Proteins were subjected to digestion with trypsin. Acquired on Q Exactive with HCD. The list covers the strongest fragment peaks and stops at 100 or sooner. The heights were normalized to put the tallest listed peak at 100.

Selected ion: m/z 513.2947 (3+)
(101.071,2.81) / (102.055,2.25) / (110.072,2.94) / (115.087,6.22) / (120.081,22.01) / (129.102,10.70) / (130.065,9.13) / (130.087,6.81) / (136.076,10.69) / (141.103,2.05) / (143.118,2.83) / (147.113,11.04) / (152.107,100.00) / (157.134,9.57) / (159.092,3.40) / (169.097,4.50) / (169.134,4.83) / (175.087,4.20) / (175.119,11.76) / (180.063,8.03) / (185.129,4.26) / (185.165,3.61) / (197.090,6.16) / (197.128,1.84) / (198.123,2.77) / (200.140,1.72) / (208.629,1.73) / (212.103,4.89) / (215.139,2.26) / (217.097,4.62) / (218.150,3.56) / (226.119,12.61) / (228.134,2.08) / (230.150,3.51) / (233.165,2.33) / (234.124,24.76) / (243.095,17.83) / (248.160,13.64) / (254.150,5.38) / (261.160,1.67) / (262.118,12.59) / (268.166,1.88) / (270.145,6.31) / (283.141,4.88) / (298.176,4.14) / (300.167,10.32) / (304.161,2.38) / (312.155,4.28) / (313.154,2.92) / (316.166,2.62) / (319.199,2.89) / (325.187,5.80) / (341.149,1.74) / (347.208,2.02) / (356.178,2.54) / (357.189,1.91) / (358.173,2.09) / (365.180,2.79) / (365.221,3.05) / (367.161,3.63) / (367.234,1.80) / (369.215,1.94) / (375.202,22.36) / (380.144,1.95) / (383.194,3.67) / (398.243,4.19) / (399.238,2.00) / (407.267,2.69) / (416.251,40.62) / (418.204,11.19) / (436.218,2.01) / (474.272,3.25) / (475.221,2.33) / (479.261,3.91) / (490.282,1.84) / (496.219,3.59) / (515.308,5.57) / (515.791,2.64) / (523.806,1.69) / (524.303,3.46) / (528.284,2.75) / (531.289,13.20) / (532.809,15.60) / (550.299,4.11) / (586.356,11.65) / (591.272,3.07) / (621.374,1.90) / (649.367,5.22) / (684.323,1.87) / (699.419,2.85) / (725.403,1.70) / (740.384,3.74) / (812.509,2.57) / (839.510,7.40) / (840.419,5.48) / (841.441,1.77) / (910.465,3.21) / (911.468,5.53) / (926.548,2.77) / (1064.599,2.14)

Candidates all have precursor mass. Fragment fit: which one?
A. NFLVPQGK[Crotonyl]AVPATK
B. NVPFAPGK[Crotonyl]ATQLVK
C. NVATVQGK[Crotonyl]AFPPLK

Option: A; peptide: NFLVPQGK[Crotonyl]AVPATK.

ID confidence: 0.99
Peaks accounted for: y1 (147.113), y2 (248.160), y3 (319.199), y4 (416.251), y4 2+ (208.629), y6 (586.356), y10 2+ (532.809), b2 (262.118), b3 (375.202), b4 (474.272), y1-H2O (129.102), y1-NH3 (130.087), y2-H2O (230.150), y4-H2O (398.243), y10-H2O 2+ (523.806), b3-H2O (357.189), b3-NH3 (358.173), a2 (234.124), a3 (347.208), internal AVP (268.166), internal PAT (270.145), internal PQG (283.141), internal VPQ (325.187), internal K[Crotonyl]AV (367.234), internal VPAT (369.215), internal PQGK[Crotonyl] (479.261), internal PQGK[Crotonyl]A (550.299), internal PQGK[Crotonyl]AV (649.367), immonium Q (101.071), immonium F (120.081)